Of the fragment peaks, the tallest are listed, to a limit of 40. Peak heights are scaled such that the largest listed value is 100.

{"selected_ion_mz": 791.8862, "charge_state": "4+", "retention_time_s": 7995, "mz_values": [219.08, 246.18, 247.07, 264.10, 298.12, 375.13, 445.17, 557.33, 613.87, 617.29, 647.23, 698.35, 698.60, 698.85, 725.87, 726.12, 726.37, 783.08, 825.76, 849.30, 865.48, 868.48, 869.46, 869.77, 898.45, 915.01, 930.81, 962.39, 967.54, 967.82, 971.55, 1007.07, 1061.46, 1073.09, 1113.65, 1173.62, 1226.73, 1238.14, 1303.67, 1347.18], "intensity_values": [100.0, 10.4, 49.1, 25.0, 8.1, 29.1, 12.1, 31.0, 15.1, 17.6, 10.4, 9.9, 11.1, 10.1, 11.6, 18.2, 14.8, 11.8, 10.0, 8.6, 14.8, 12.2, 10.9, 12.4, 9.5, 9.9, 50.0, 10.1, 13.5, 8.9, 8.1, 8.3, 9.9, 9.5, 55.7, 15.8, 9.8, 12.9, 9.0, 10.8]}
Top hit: DMQPSMESDMALVKDMELPTEKEVALVK
Confidence: 0.90
Formula: C134H226N32O47S4
Monoisotopic mass: 3163.5161 Da
Error: -0.1 ppm
From protein: Microtubule-associated protein 4 (MAP4, P27816)
Taxon: Homo sapiens
Measured neutral mass: 3163.516 Da
Residues the ladder does not order: D1-M2, S8-M10, K14-E17, P19-L26, V27-K28
Ion assignments:
219.08  a(2)
246.18  y(2)
247.07  b(2)
375.13  b(3)
445.17  int PSME
557.33  y(10)(2+)
613.87  y(11)(2+)
647.23  int PSMESD
698.35  y(25)(4+)
698.60  y(25)(4+)+i
698.85  y(25)(4+)+2i
825.76  y(22)(3+)
865.48  y(15)(2+)
869.46  y(23)(3+)
898.45  y(24)(3+)
915.01  y(16)(2+)
930.81  y(25)(3+)
971.55  y(17)(2+)
1007.07  y(18)(2+)
1113.65  y(10)
1173.62  y(21)(2+)
1226.73  y(11)
1238.14  y(22)(2+)
1303.67  y(23)(2+)
1347.18  y(24)(2+)

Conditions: Species listed for the study: Homo sapiens and Mus musculus. Proteins were digested with trypsin. Instrument = Q Exactive.